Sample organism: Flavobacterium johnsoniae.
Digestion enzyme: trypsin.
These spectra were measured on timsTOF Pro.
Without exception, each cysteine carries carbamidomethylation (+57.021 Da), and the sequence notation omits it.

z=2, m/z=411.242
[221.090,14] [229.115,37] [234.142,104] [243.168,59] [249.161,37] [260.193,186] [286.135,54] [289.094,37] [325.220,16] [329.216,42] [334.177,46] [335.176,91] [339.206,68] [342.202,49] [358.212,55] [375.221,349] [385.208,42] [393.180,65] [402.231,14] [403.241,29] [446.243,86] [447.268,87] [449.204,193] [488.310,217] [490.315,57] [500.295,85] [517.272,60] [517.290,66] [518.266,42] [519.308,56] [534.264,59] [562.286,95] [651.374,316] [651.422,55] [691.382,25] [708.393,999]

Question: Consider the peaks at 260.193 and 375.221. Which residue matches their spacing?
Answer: Subtraction gives 115.028, which matches the residue mass of aspartate (D) (115.027).

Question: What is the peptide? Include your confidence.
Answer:
#1 IGYIDLK (prob. 0.99)

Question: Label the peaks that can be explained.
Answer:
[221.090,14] [?] [229.115,37] [?] [234.142,104] [?] [243.168,59] [y2-NH3] [249.161,37] [?] [260.193,186] [y2] [286.135,54] [?] [289.094,37] [?] [325.220,16] [?] [329.216,42] [?] [334.177,46] [b3] [335.176,91] [?] [339.206,68] [?] [342.202,49] [int IDL] [358.212,55] [?] [375.221,349] [y3] [385.208,42] [?] [393.180,65] [?] [402.231,14] [precursor-H2O²⁺] [403.241,29] [?] [446.243,86] [?] [447.268,87] [b4] [449.204,193] [int GYID] [488.310,217] [y4] [490.315,57] [?] [500.295,85] [?] [517.272,60] [?] [517.290,66] [?] [518.266,42] [?] [519.308,56] [?] [534.264,59] [?] [562.286,95] [b5] [651.374,316] [y5] [651.422,55] [?] [691.382,25] [?] [708.393,999] [y6]